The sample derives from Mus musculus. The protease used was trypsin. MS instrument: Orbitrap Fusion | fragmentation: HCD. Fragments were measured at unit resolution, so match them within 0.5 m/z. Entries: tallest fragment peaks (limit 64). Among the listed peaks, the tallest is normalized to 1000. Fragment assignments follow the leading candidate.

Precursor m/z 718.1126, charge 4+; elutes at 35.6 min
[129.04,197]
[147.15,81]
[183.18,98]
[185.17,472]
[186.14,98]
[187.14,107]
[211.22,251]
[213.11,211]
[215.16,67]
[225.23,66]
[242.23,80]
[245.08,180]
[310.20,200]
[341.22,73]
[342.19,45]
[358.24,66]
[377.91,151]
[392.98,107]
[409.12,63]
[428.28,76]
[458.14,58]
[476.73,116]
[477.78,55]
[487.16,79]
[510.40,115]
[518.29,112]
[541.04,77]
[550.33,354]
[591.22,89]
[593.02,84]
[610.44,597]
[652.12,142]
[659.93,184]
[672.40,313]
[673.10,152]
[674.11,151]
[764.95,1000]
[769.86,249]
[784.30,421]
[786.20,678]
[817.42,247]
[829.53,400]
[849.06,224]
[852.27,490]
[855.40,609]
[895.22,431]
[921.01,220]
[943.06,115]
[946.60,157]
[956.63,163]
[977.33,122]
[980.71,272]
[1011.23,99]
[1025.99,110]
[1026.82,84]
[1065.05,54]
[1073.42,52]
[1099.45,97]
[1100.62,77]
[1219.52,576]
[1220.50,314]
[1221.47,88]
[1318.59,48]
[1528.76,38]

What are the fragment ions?
147.15 y1 +K; 1219.52 y11; 610.44 y11(2+); 1318.59 y12 +V; 659.93 y12(2+); 1528.76 y14 +PL; 764.95 y14(2+); 510.40 y14(3+); 829.53 y15(2+) +E; 591.22 y16(3+) +I; 672.40 y18(3+) +PM[+15.9949]; 185.17 b2 +LA; 784.30 b7; 392.98 b7(2+); 855.40 b8 +A; 428.28 b8(2+); 476.73 b9(2+) +P; 1099.45 b10 +M[+15.9949]; 550.33 b10(2+); 129.04 y1-H2O; 1100.62 b10+i; 1220.50 y11+i

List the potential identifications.
LAARQEDAPM[+15.9949]IEPLVPEETKQSSGEK, 0.99

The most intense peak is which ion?
m/z 764.95 = y14(2+); the last 14 residues (PLVPEETKQSSGEK), charge 2+.

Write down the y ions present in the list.
y1, y11, y12, y14, y15, y16 and y18.

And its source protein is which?
Band 4.1-like protein 3 (Epb41l3, Q9WV92), residues 605 to 630.

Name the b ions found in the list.
b2, b7, b8, b9 and b10.